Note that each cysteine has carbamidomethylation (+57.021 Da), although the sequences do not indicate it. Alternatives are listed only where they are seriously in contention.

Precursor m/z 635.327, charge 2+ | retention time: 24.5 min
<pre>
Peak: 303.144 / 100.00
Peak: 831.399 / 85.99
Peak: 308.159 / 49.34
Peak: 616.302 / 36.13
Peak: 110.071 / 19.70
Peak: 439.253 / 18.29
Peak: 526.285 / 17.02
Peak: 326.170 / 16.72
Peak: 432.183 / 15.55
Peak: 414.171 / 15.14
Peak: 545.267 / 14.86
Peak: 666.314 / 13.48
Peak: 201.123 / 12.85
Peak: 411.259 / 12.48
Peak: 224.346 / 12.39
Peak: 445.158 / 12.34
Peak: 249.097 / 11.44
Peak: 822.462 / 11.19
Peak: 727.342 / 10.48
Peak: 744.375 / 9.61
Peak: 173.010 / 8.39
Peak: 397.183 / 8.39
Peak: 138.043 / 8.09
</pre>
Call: [Gln->pyro-Glu]-QTILSQALEHF, probability 99%
Elemental formula: C58H88N14O18
Intensity explained: 84%
Bond coverage: 7 of 10
Protein: Guanine nucleotide-binding protein alpha-4 subunit (gpaD, P34042)
Neutral mass: 1268.639 Da
Residues whose order the peaks leave open: Q1-I3, H10-F11
Ions assigned: {"imm H": 110.071, "LS internal": 201.123, "y2": 303.144, "b3-H2O": 308.159, "b3": 326.170, "a4": 411.259, "y3-H2O": 414.171, "y3": 432.183, "b4": 439.253, "b5": 526.285, "y4": 545.267, "y5": 616.302, "y6-NH3": 727.342, "y6": 744.375, "y7": 831.399}

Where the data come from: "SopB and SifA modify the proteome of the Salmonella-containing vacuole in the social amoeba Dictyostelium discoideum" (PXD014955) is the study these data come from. Species in the dataset: Dictyostelium discoideum and Salmonella enterica subsp. enterica serovar Typhimurium str. 14028S. Conditions of this sample: fraction: gel slice 1. Peptides were generated by digestion with trypsin. Note that the data were acquired on Q Exactive with HCD fragmentation.